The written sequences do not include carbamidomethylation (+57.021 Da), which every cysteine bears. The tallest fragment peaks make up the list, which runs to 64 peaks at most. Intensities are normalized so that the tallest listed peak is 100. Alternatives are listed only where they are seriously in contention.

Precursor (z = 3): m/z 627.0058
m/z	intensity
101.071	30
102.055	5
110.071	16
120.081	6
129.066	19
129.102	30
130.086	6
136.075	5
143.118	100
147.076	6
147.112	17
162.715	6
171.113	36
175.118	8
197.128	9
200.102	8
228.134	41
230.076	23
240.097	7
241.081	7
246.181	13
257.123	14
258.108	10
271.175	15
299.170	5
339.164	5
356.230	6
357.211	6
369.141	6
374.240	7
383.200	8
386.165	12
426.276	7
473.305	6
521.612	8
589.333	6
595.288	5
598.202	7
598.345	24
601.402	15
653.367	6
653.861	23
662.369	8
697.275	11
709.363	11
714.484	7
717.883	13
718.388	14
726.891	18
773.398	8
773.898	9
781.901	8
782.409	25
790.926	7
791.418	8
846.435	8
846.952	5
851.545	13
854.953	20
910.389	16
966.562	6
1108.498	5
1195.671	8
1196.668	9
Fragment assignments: 143.12 is a2; 228.13 is b3; 171.11 is b2; 129.10 is y1-H2O; 101.07 is imm(Q); 782.41 is y14-NH3++; 598.35 is y11++; 653.86 is y12-NH3++; 854.95 is y16++; 129.07 is int GA; 726.89 is y13++; 147.11 is y1; 110.07 is imm(H); 271.18 is a4; 601.40 is y5; 718.39 is y13-NH3++; 257.12 is int GAQ; 851.55 is y7; 717.88 is y13-H2O++; 246.18 is y2; 386.17 is int QEQ; 258.11 is int QE; 1196.67 is y11 13C; 662.37 is y12++; 1195.67 is y11; 200.10 is int AQ; 846.44 is y16-NH3++; 240.10 is int QE-H2O; 790.93 is y14++; 714.48 is y6; 426.28 is y7++; 374.24 is y3; 356.23 is y3-H2O; 589.33 is y11-H2O++; 653.37 is y12-H2O++; 966.56 is y8; 473.31 is y4; 130.09 is y1-NH3; 357.21 is y3-NH3; 299.17 is b4; 102.06 is imm(E)
Match: GLGAQEQGATDHIKVQVK
Confidence: very high, 99%
Could also be: none
Chemical formula: C80H135N25O27; Monoisotopic mass: 1877.9959 Da; Share of listed intensity explained: 77%; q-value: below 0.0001; Source protein: PIN2/TERF1-interacting telomerase inhibitor 1 (PINX1, Q96BK5); Location: 44-61; Organism: Homo sapiens; Residues whose order the peaks leave open: G1-L2, G8-T10

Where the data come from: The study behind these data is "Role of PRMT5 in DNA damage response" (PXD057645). Sample origin: Homo sapiens. Enzyme used for proteolysis: trypsin. Recorded with HCD fragmentation (instrument: Orbitrap Exploris 240).